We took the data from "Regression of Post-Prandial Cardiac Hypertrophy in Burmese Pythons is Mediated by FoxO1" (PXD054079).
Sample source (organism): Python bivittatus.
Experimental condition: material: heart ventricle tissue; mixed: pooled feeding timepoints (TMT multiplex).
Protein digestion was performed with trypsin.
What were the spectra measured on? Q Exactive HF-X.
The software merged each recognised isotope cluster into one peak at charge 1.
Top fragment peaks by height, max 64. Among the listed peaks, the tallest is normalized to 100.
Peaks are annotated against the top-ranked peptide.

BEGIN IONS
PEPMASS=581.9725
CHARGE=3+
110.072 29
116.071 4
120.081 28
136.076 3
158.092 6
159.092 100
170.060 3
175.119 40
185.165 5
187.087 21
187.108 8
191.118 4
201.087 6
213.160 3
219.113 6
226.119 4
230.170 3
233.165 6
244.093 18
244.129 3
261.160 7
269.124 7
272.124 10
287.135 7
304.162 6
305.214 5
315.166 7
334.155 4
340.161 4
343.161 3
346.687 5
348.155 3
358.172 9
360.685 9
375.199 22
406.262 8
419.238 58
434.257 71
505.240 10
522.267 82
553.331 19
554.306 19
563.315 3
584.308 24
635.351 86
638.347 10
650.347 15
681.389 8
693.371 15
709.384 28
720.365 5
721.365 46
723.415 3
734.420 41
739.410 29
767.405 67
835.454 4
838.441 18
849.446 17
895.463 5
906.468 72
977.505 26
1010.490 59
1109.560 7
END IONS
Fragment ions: immonium F 120.081 | y1-NH3 158.092 | immonium W 159.092 | y1 175.119 | internal-VI-CO 185.165 | internal-FA-CO 191.118 | internal-AE 201.087 | internal-VI 213.160 | internal-FA 219.113 | internal-IF-CO 233.165 | internal-AGD 244.093 | internal-IF 261.160 | internal-GDV 272.124 | y2-NH3 287.135 | y2 304.162 | cleaved tag 305.214 | internal-FW 334.155 | internal-AGDV 343.161 | internal-FAE 348.155 | y3-NH3 358.172 | y3 375.199 | a1 406.262 | b1 434.257 | y4-NH3 505.240 | y4 522.267 | a2 553.331 | b2-H2O 563.315 | y5 635.351 | y6 734.420 | a3 739.410 | b3 767.405 | b4 838.441 | y7 849.446 | b5 895.463 | y8 906.468 | y9 977.505 | b6 1010.490 | b7 1109.560
Candidate: [TMTpro]-EFWAGDVIFAER
Confidence in the match: high, 99%
PTMs: a TMTpro tag on the N-terminus; Formula: C76[13C]7H119N17[15N]2O22; Calculated monoisotopic mass: 1742.8953 Da; Error: +0.2 ppm; Protein match: [histone H3]-lysine(4) N-trimethyltransferase (SMYD1, A0A9F2WFV7); Taxon: Python bivittatus; Measured neutral mass: 1742.896 Da